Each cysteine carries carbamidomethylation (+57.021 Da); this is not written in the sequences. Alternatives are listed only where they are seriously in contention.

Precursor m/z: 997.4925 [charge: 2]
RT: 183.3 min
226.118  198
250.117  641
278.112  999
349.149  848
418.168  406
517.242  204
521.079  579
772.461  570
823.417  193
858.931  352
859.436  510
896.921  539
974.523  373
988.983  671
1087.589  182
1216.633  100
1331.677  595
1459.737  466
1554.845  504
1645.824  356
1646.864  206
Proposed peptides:
1. NYASVQDEISDLRDQLK - 99%
Theoretical neutral mass: 1992.9752 Da | Precursor mass error: -2.4 ppm | Share of listed intensity explained: 79% | Protein match: site-specific DNA-methyltransferase (adenine-specific) (hsdM, Q88DS8) | Location: 462-478 | Species: Pseudomonas putida | Neutral mass: 1992.970 Da
Peak identities:
ion	m/z
y6	772.46
y8	974.52
y9	1087.59
y10	1216.63
y11	1331.68
y12	1459.74
y14	1645.82
y14²⁺	823.42
y15²⁺	858.93
b2	278.11
b3	349.15
b4-H2O	418.17
b5-H2O	517.24
a2	250.12
prec-NH3²⁺	988.98
y15²⁺+i	859.44

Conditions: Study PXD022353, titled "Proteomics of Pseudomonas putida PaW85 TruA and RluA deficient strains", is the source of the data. Species sampled: Pseudomonas putida KT2440. The study asks how loss of the tRNA pseudouridine synthases TruA or RluA changes the proteome of Pseudomonas putida, in relation to an elevated mutation frequency. Wild-type, truA deletion and rluA deletion strains were grown in three independent cultures each to mid-log phase and compared by label-free whole-cell proteomics. Sample conditions: strain: PaW85 (KT2440 isogenic); material: whole cells; genotype: wild type; medium: M9 glucose + casamino acids; time: mid-log phase. The proteins had been digested by trypsin. The mass spectrometer was LTQ Orbitrap XL.